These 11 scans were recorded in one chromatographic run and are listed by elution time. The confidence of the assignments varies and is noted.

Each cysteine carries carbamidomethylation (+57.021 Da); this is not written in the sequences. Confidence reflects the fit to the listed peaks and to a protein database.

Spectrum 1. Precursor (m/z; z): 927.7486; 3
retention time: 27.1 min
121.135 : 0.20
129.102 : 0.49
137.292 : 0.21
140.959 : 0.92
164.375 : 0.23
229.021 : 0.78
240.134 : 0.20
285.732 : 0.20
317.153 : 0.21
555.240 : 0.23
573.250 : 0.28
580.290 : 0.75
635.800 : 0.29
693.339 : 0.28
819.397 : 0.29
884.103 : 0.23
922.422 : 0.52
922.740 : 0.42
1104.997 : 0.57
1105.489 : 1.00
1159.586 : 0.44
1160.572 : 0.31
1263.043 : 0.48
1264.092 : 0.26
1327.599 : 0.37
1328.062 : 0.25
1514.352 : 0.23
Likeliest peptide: KEGEEPTVYSDEEEPKDESARKND
Assignment confidence: 0.60
Ions assigned: b2-H2O = 240.134, b5-H2O = 555.240, b5 = 573.250, y10²⁺ = 580.290, y11-H2O²⁺ = 635.800, y7 = 819.397, y19²⁺ = 1104.997, y19²⁺+i = 1105.489, y10 = 1159.586

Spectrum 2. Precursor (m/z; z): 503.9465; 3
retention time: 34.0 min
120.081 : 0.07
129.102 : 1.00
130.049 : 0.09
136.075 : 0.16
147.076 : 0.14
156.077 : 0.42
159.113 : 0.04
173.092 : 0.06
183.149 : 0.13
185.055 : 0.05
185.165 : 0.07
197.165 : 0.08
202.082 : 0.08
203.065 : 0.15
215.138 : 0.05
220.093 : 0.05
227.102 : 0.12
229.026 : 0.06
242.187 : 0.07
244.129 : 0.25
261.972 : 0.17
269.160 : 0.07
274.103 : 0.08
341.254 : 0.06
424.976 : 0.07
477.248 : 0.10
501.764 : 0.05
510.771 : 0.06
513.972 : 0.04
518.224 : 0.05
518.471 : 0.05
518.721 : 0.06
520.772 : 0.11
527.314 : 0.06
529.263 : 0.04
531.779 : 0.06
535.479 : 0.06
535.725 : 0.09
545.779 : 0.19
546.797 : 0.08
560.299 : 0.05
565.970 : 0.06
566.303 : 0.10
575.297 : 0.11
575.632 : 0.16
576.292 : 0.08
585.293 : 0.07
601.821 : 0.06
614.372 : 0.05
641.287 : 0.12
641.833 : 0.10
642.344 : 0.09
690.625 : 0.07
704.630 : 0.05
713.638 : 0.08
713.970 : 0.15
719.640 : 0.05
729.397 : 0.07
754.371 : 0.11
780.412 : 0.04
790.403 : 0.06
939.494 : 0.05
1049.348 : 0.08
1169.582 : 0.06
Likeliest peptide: KVIETGKIDQEIH
Assignment confidence: 0.99
Ions assigned: y1 = 156.077, y2 = 269.160, b3 = 341.254, y9²⁺ = 520.772, y10-H2O²⁺ = 576.292, y10²⁺ = 585.293, y5 = 641.287, y11²⁺ = 641.833, y6 = 754.371, y8 = 939.494, y10 = 1169.582

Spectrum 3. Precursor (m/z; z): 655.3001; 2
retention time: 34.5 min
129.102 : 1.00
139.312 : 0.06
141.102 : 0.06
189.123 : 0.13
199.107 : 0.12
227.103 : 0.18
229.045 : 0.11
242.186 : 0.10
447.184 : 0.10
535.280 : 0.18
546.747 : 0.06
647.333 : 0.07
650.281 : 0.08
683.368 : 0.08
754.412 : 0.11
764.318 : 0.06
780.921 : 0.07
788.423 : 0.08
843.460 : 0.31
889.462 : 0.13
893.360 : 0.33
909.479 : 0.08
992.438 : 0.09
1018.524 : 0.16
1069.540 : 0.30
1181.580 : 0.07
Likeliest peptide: KM(ox)DSTANEVEAV
Assignment confidence: 0.90
Ions assigned: y2 = 189.123, b8²⁺ = 447.184, b6 = 650.281, b7 = 764.318, b8 = 893.360, b9 = 992.438

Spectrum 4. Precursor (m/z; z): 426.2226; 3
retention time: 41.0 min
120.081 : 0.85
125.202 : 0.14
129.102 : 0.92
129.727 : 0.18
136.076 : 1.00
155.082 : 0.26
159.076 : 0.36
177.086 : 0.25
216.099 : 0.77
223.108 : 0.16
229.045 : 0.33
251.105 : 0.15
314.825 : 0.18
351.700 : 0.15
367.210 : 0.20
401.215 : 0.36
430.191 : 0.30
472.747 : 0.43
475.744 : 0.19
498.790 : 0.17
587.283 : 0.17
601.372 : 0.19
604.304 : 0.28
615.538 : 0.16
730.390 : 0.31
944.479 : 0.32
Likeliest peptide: KHTLSYVDVGTG
Assignment confidence: 0.90
Ions assigned: imm(Y) = 136.076, y2-H2O = 159.076, y2 = 177.086, y3-H2O = 216.099, int(SY-CO) = 223.108, int(SY) = 251.105, b3 = 367.210, y5-H2O = 430.191, b8²⁺ = 472.747, b6 = 730.390, b8 = 944.479

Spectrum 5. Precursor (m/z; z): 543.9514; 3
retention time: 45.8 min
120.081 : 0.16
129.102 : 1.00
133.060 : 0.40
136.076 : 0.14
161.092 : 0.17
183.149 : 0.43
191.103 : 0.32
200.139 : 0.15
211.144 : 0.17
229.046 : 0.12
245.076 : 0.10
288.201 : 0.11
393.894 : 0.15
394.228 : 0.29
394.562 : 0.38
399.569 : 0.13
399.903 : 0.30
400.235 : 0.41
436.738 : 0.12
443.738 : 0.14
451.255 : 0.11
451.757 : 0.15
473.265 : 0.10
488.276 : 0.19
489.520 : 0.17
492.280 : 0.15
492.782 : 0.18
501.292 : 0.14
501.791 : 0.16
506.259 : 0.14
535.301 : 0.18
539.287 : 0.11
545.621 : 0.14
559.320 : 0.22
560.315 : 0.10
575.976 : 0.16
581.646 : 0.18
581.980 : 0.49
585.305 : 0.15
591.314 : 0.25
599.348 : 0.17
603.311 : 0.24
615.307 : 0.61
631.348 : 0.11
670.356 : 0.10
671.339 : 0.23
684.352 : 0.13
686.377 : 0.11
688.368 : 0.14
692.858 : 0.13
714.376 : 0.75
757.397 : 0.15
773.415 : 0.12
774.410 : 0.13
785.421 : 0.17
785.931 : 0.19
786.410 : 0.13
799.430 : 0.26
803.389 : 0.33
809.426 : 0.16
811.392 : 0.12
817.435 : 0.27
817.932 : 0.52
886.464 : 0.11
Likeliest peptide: KTGAEGAVLDEAKNIN
Assignment confidence: 0.99
Ions assigned: y1 = 133.060, y4 = 488.276, y5 = 559.320, b7 = 615.307, y6-H2O = 670.356, y6-NH3 = 671.339, b14-NH3²⁺ = 684.352, y6 = 688.368, b14²⁺ = 692.858, b8 = 714.376, y7 = 803.389

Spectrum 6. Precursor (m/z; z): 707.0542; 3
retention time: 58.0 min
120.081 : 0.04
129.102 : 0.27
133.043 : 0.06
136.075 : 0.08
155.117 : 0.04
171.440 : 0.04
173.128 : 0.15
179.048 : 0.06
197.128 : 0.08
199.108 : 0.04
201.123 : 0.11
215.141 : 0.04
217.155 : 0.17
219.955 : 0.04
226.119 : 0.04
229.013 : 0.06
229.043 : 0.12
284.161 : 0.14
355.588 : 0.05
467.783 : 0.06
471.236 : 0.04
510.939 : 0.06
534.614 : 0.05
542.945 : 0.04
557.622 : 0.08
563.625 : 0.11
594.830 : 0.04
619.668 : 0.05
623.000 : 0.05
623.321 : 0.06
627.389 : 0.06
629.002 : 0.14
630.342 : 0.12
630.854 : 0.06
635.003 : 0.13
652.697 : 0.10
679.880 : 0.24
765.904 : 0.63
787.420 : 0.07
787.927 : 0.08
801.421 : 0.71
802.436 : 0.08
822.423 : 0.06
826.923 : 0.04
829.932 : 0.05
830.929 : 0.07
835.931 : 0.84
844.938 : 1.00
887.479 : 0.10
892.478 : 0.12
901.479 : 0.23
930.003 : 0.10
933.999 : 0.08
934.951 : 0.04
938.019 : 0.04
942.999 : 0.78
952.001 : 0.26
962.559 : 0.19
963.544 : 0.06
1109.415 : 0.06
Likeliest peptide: KGRVSVPTHPEAVGDASLTVV
Assignment confidence: 0.99
Ions assigned: int(SL-CO) = 173.128, int(VP) = 197.128, int(PT) = 199.108, int(SL) = 201.123, int(LT) = 215.141, y2 = 217.155, int(SVP) = 284.161, b11²⁺ = 594.830, b6 = 627.389, b12²⁺ = 630.342, b13²⁺ = 679.880, b15²⁺ = 765.904, y16-H2O²⁺ = 787.420, y16-H2O²⁺+i = 787.927, b16²⁺ = 801.421, y17-H2O²⁺ = 830.929, b17-H2O²⁺ = 835.931, b17²⁺ = 844.938, b18-H2O²⁺ = 892.478, b18²⁺ = 901.479, b19-H2O²⁺ = 942.999, b19²⁺ = 952.001, b9 = 962.559

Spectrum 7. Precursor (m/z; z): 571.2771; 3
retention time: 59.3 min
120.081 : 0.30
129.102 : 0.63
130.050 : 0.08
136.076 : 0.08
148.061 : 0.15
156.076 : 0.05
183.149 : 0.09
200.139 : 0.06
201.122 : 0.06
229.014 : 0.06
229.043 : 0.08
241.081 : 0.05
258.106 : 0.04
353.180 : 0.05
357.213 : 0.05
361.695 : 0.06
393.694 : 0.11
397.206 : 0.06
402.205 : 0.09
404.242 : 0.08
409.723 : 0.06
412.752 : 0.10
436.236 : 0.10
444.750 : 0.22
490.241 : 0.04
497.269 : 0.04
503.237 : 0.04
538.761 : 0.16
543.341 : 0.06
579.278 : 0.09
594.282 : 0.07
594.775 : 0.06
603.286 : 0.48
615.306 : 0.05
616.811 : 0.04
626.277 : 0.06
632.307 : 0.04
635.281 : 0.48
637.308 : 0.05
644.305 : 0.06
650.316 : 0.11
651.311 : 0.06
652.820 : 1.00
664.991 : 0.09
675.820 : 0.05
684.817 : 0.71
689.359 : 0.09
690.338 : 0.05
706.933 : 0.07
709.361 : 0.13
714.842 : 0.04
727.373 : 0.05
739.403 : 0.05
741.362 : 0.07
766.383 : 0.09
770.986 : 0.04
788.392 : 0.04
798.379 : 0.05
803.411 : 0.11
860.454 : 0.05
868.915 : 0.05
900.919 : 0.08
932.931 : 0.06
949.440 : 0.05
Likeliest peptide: KSTDFAPIKEDFGQE
Assignment confidence: 0.90
Ions assigned: imm(F) = 120.081, y1-H2O = 130.050, y1 = 148.061, y2-H2O = 258.106, b5 = 579.278, b11²⁺ = 616.811, b6-H2O = 632.307, b6 = 650.316, b8 = 860.454

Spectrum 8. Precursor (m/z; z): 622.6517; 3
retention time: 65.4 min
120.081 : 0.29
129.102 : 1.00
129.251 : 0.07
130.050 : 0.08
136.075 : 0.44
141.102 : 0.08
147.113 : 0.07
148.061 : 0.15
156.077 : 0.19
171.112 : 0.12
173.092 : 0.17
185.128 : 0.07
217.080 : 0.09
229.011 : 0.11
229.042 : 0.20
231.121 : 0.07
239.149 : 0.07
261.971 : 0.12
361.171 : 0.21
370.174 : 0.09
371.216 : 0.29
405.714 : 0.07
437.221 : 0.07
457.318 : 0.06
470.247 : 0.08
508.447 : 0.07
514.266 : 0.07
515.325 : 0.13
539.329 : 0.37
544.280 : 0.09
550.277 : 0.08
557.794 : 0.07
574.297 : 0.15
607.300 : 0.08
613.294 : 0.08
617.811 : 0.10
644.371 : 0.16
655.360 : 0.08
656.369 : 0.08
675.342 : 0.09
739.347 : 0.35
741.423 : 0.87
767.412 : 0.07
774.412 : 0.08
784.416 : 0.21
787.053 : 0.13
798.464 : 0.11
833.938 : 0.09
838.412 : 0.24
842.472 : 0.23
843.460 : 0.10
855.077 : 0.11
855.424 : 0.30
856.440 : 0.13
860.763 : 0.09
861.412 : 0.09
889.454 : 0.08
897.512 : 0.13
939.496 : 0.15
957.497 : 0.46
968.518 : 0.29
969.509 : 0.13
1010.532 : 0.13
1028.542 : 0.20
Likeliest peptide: KQSFTM(ox)VADTPENLRL
Assignment confidence: 0.90
Ions assigned: b2-H2O²⁺ = 120.081, b2-H2O = 239.149, b6-H2O²⁺ = 361.171, b6²⁺ = 370.174, y6²⁺ = 371.216, y8-H2O²⁺ = 470.247, y4 = 515.325, b5-H2O = 574.297, y5 = 644.371, b6-CH4SO = 675.342, b6 = 739.347, y6 = 741.423, b7-CH4SO = 774.412, b7 = 838.412, y7 = 842.472, y8-H2O = 939.496, y8 = 957.497, y9-H2O = 1010.532, y9 = 1028.542

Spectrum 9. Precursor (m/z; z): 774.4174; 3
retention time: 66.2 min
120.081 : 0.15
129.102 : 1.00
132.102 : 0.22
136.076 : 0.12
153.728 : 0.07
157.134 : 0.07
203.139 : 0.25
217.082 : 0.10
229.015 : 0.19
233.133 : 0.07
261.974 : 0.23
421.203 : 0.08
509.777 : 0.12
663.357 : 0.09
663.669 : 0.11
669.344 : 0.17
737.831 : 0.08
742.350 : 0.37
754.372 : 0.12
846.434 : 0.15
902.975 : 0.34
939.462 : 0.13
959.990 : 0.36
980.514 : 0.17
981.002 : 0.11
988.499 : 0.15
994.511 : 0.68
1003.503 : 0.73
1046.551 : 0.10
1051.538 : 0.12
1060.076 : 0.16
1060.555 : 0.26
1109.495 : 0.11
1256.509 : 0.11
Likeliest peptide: KPKGTIEYTVESRDSLNSIAL
Assignment confidence: 0.90
Ions assigned: y1 = 132.102, imm(Y) = 136.076, y2 = 203.139, int(ES) = 217.082, b9²⁺ = 509.777, b15²⁺ = 846.434, b16²⁺ = 902.975, b17²⁺ = 959.990, b18-H2O²⁺ = 994.511, b18²⁺ = 1003.503, b19-NH3²⁺ = 1051.538, b19²⁺ = 1060.076

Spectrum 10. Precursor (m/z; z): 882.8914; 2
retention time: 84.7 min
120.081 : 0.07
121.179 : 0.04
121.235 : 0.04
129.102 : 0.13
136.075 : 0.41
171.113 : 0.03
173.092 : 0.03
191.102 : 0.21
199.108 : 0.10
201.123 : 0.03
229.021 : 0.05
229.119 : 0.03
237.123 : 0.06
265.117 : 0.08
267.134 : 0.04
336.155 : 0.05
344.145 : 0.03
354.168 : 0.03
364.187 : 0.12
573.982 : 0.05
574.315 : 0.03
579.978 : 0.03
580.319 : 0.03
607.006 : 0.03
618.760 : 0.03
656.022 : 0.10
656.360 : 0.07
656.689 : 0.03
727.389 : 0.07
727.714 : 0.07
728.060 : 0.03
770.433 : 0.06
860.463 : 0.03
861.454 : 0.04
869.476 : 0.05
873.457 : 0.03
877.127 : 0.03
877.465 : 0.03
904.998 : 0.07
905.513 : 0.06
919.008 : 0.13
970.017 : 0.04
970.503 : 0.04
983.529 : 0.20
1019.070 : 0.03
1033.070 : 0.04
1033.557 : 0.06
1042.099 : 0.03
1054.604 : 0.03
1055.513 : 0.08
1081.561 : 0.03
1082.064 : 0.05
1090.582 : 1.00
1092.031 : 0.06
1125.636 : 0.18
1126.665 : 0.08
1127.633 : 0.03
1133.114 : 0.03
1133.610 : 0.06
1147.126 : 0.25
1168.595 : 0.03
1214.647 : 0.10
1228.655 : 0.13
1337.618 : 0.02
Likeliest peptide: KQMFGNADM(ox)NTFPTF
Assignment confidence: 0.35
Alternative assignments: KQM(ox)FGNADMNTFPTF - 0.15; KLRCM(ox)RESCSSSFT - 0.15
Ions assigned, taking the likeliest candidate: imm(F) = 120.081, y2 = 267.134, y3 = 364.187, b11-H2O²⁺ = 618.760

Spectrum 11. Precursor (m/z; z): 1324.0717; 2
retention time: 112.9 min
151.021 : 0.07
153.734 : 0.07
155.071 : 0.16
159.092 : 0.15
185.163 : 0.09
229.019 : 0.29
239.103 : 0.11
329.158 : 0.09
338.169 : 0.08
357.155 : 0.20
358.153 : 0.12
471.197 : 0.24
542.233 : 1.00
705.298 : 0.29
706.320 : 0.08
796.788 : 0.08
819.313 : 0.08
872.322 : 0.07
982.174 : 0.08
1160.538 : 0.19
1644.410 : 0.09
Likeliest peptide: (ac)-AGWNAYIDNLM(ox)ADGTCQDAAIVGY
Assignment confidence: 0.90
Ions assigned: imm(W) = 159.092, y2 = 239.103, a3 = 329.158, y3 = 338.169, b3 = 357.155, int(GWN) = 358.153, b4 = 471.197, b5 = 542.233, b6 = 705.298, b10 = 1160.538

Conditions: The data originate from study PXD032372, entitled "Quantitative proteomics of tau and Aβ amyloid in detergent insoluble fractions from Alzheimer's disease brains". Sample: Homo sapiens. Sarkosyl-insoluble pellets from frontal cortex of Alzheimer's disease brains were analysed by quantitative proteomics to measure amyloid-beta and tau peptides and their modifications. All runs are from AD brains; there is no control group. 1% sarkosyl extraction of frontal cortex, 100,000g pellet, trypsin or Lys-N digestion, stable isotope labelled standards, label-free LC-MS/MS on Orbitrap. Peptides were produced with Lys-N as the protease. Instrument: Orbitrap Eclipse, HCD.